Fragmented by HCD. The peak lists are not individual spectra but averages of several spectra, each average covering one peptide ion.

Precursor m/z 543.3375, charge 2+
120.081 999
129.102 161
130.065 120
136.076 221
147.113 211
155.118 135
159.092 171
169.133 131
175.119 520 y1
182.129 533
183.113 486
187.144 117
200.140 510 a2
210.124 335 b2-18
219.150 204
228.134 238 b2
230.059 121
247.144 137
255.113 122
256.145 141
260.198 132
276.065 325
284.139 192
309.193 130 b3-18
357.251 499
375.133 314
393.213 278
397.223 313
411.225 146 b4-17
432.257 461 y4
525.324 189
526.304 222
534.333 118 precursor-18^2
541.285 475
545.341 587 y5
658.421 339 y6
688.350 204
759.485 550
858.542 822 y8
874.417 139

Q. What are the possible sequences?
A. QVVTLLGSLR (confidence 99%)

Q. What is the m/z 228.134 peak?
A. m/z 228.134 is due to b2, that is, the first 2 residues (QV), charge 1+.

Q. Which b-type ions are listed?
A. b2.

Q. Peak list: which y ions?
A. y1, y4, y5, y6 and y8.